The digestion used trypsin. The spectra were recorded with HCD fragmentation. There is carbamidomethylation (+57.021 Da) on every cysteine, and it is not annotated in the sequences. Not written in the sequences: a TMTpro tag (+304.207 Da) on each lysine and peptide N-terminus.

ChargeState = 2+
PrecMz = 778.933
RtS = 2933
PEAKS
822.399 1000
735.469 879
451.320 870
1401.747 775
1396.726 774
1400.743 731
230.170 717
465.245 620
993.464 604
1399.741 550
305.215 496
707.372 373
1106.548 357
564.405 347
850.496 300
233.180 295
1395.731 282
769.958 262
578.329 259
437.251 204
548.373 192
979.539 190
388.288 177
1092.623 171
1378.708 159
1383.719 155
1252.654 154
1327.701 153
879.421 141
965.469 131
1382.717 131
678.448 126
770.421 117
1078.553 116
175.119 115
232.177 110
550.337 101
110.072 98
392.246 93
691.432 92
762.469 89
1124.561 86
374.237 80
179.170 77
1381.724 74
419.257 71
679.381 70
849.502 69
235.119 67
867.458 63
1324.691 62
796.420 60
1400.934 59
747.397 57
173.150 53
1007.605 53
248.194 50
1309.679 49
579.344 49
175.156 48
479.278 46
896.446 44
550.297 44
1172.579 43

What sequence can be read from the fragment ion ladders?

Precursor (2+) at m/z 778.933: neutral mass 1555.851 Da.

y ladder (C-terminus first), start = water + proton (19.018):
y1 451.320: +432.302 = K(+304.21)
y2 564.405: +113.085 = L/I
y3 678.448: +114.043 = N
y4 735.469: +57.021 = G
y5 850.496: +115.027 = possibly D
y6 979.539: +129.043 = E
y7 1092.623: +113.084 = L/I
How far from the last y ion to MH+? 464.24 = C(+57.02) with the terminal +304.21

b ions, from the N-terminus, starting at a proton (1.007):
b1 465.245: +464.238 = C(+57.02) with the terminal +304.21
b2 578.329: +113.084 = L/I
b3 707.372: +129.043 = E
b4 822.399: +115.027 = possibly D
b5 879.421: +57.022 = G
b6 993.464: +114.043 = N
b7 1106.548: +113.084 = L/I
Spacing between the final b ion and MH+ minus water: 432.30 = K(+304.21)

So far the sequence reads CLE[115.027 Da]GNLK, with masses in place of the unread parts. Each L may be isoleucine.

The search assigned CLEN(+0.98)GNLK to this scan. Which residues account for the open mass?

N(+0.98) accounts for the 115.027 gap (calc. 115.027).
Whole peptide: calculated 1555.853 Da, measured 1555.851.

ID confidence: 0.99
Fragment ions:
b4 822.399
y4 735.469
y1 451.320
b1 465.245
b6 993.464
tag ion 305.215
b3 707.372
b7 1106.548
y2 564.405
y5 850.496
b2 578.329
a1 437.251
y6 979.539
y7 1092.623
b5 879.421
a6 965.469
y3 678.448
parent-NH3(2+) 770.421
a7 1078.553
a2 550.337
a3 679.381